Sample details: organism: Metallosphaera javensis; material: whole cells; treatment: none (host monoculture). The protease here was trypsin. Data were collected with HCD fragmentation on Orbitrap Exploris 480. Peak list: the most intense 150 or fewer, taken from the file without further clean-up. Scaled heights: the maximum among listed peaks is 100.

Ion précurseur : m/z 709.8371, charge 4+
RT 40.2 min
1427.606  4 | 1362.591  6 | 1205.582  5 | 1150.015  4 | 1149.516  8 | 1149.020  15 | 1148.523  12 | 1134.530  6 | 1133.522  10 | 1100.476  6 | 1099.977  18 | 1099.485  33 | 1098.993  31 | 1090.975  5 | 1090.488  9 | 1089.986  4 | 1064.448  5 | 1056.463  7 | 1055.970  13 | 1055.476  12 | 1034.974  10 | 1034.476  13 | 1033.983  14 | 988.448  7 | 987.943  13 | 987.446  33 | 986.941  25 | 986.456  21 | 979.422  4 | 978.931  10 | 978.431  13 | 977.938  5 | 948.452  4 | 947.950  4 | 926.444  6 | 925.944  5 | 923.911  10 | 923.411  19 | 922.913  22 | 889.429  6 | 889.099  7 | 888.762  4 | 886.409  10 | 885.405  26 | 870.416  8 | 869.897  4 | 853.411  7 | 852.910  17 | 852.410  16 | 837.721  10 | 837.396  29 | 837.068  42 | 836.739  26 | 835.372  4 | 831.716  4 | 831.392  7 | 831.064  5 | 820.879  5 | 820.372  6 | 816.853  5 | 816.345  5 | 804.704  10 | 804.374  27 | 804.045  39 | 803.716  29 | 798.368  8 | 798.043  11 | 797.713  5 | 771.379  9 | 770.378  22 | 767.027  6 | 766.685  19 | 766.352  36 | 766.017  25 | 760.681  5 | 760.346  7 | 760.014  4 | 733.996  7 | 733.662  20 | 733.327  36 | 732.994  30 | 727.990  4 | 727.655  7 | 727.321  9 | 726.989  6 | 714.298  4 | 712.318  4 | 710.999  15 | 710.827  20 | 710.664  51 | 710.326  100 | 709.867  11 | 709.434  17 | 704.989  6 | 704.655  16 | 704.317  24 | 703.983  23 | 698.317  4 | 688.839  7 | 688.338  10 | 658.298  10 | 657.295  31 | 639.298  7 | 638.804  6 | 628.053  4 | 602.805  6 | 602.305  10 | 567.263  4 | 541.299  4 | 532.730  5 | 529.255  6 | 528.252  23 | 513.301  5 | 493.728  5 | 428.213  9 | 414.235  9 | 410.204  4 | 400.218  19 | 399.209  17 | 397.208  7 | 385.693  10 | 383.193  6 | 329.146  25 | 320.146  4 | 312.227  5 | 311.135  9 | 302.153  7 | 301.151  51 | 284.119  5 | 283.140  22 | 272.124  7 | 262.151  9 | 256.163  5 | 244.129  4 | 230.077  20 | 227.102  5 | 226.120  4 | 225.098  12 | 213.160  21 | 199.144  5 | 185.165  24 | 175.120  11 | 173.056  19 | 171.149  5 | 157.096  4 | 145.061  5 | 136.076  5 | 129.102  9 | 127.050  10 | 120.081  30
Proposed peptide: GN(+0.98)GVVLVSHQGRPGDNDFTDLEEHSR
ID confidence: 0.95
Chemical formula: C118H182N38O44 | Monoisotopic mass: 2835.3172 Da | Error: +0.7 ppm | Matched intensity: 72% | Cleavages seen: 20 of 25 | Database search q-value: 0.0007 | Observed mass: 2835.319 Da
Peak identities: y1 = 175.120; y2 = 262.151; y3 = 399.209; y4 = 528.252; y5 = 657.295; y6 = 770.378; y6++ = 385.693; y7 = 885.405; y8 = 986.456; y8++ = 493.728; y9 = 1133.522; y9++ = 567.263; y11 = 1362.591; y14++ = 816.345; y16++ = 922.913; y17++ = 986.941; y18++ = 1055.476; y18+++ = 703.983; y19++ = 1098.993; y19+++ = 732.994; y20++ = 1148.523; y20+++ = 766.017; y21+++ = 803.716; y22+++ = 836.739; y24+++ = 888.762; b2 = 173.056; b3 = 230.077; b4 = 329.146; b5 = 428.213; b6 = 541.299; b17++ = 852.410; b18++ = 925.944; b20++ = 1033.983; y5-H2O++ = 320.146; y17-H2O++ = 977.938; y17-NH3++ = 978.431; y19-H2O++ = 1089.986; b4-H2O = 311.135; b5-H2O = 410.204; a2 = 145.061; a4 = 301.151; a5 = 400.218; a6 = 513.301; int. GV-CO = 129.102; int. GV = 157.096; int. VV-CO = 171.149; int. VL-CO = 185.165; int. VV = 199.144; int. VL = 213.160; int. SH = 225.098; int. GVV = 256.163; int. N(+0.98)GV = 272.124; int. VVL = 312.227; immonium F = 120.081; a4 13C = 302.153; y4 13C = 529.255; y5 13C = 658.298; y18+++ 13C = 704.317; y18+++ 13C2 = 704.655; y18+++ 13C3 = 704.989; y19+++ 13C = 733.327; y19+++ 13C2 = 733.662; y19+++ 13C3 = 733.996; y20+++ 13C = 766.352; y20+++ 13C2 = 766.685; y6 13C = 771.379; y21+++ 13C = 804.045; y21+++ 13C2 = 804.374; y21+++ 13C3 = 804.704; y14++ 13C = 816.853; y22+++ 13C = 837.068; y22+++ 13C2 = 837.396; b17++ 13C = 852.910; b17++ 13C2 = 853.411; y7 13C = 886.409; y24+++ 13C = 889.099; y24+++ 13C2 = 889.429; y16++ 13C = 923.411; y16++ 13C2 = 923.911; b18++ 13C = 926.444; y17-NH3++ 13C = 978.931; y17++ 13C = 987.446; y17++ 13C2 = 987.943; y17++ 13C3 = 988.448; b20++ 13C = 1034.476; b20++ 13C2 = 1034.974; y18++ 13C = 1055.970; y18++ 13C2 = 1056.463; y19-H2O++ 13C = 1090.488; y19++ 13C = 1099.485; y9 13C = 1134.530; y20++ 13C = 1149.020; y20++ 13C2 = 1149.516; y20++ 13C3 = 1150.015